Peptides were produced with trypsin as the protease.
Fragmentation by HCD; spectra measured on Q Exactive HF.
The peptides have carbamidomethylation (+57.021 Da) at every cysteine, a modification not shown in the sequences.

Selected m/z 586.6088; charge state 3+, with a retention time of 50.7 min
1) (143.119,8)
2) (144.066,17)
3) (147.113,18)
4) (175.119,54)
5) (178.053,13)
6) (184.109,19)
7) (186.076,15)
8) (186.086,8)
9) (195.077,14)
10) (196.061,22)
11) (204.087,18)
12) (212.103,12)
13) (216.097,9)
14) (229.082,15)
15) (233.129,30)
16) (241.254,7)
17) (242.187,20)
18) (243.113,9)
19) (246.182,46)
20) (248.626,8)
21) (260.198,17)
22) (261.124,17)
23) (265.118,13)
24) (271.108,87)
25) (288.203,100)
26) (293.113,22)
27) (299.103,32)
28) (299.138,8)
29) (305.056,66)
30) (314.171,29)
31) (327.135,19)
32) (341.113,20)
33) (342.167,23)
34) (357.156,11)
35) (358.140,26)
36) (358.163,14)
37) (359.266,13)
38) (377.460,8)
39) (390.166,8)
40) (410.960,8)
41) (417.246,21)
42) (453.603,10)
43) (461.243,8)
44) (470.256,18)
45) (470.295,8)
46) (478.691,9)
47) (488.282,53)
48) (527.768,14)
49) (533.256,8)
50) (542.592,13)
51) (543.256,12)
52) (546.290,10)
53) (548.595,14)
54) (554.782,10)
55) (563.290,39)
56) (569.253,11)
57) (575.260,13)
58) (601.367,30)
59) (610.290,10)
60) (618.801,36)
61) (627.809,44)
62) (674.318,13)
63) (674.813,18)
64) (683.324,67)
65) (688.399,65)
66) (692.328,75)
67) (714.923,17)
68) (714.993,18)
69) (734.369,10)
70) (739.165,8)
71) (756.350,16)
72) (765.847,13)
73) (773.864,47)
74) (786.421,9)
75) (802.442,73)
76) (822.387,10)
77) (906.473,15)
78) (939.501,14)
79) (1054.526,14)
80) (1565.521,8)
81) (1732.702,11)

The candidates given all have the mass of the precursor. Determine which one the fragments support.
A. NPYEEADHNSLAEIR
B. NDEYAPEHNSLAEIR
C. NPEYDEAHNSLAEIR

It's A: NPYEEADHNSLAEIR. How many b and y ions does each candidate match? 18 for A, 11 for B and 14 for C.

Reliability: 99%
Peak identities:
175.119: y(1)
184.109: a(2)
195.077: b(2)-NH3
212.103: b(2)
233.129: internal PY-CO
261.124: internal PY
265.118: internal YE-CO
288.203: y(2)
293.113: internal YE
314.171: internal LAE
357.156: b(3)-H2O
358.140: b(3)-NH3
390.166: internal PYE
417.246: y(3)
470.256: y(8)++
478.691: b(8)++
488.282: y(4)
527.768: y(9)++
548.595: y(14)+++
563.290: y(10)++
601.367: y(5)
618.801: y(11)-H2O++
627.809: y(11)++
683.324: y(12)-H2O++
688.399: y(6)
692.328: y(12)++
773.864: y(13)++
802.442: y(7)
822.387: y(14)++
939.501: y(8)
1054.526: y(9)